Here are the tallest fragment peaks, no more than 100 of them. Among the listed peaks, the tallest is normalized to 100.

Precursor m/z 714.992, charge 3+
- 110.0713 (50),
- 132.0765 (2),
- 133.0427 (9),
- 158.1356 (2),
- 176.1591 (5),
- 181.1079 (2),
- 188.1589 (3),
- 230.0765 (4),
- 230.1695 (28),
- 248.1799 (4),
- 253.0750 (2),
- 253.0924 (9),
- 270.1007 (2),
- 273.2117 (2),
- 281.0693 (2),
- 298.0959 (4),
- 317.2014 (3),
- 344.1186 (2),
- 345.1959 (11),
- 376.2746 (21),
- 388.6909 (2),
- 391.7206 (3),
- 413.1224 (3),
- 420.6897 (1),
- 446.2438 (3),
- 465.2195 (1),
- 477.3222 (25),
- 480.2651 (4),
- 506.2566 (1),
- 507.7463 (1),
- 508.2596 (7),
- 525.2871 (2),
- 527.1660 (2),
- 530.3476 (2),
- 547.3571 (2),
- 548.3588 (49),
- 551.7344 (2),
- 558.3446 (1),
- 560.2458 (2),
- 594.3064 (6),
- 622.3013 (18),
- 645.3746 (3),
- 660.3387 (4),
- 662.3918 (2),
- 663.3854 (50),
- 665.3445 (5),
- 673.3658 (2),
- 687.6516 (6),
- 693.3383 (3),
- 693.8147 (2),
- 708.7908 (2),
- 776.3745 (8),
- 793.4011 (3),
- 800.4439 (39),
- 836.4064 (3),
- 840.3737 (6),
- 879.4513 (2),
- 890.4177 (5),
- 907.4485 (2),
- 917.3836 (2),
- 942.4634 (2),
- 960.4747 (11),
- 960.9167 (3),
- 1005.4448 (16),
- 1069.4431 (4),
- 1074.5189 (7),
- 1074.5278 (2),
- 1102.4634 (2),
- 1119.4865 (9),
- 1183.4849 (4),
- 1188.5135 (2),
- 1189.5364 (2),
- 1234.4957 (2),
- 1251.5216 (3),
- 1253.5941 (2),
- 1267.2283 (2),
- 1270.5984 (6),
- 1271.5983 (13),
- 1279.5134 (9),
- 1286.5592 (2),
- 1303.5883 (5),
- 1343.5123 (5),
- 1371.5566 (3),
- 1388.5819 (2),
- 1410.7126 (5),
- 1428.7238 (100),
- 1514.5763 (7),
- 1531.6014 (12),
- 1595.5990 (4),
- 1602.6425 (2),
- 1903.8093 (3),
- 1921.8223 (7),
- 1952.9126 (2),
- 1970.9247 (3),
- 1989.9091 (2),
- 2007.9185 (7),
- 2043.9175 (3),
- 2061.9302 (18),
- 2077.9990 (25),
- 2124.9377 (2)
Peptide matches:
* (+229.16)-DYNAM(+15.99)NDNC(+57.02)HDATK(+229.16) [secure, 99%]
Mods: a TMT 6/10/11-plex tag on the N-terminus, oxidation on M5, carbamidomethylation on C9 and a TMT 6/10/11-plex tag on K14 | Bonds covered: 13 of 13 | Precursor neutral mass: 2141.954 Da | Order taken from the database: none
Identified fragments: y(1) 376.2746, y(2) 477.3222, y(3) 548.3588, y(4) 663.3854, y(5) 800.4439, y(6) 960.4747, y(7) 1074.5189, y(8) 1189.5364, y(9) 1303.5883, b(1) 345.1959, b(2) 508.2596, b(3) 622.3013, b(4) 693.3383, b(5) 840.3737, b(7) 1069.4431, b(8) 1183.4849, b(9) 1343.5123, b(11) 1595.5990, y(3)-H2O 530.3476, y(4)-H2O 645.3746, y(5)-H2O^2 391.7206, y(6)-H2O 942.4634, y(9)-NH3 1286.5592, b(5)-CH4SO 776.3745, b(6)-CH4SO 890.4177, b(7)-CH4SO 1005.4448, b(8)-CH4SO 1119.4865, b(9)-CH4SO 1279.5134, b(11)-CH4SO 1531.6014, b(12)-CH4SO 1602.6425, a(1) 317.2014, a(2) 480.2651, a(3) 594.3064, a(4) 665.3445, int(ND) 230.0765, int(HD) 253.0924, int(C(+57.02)H-CO) 270.1007, int(C(+57.02)H) 298.0959, int(NDN) 344.1186, int(C(+57.02)HD) 413.1224, int(DNC(+57.02)H) 527.1660, Imm-H 110.0713, Imm-C(cam) 133.0427, cleaved tag 230.1695

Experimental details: Sampled organism(s): Nematostella vectensis. The protease used was trypsin. MS instrument: Q Exactive.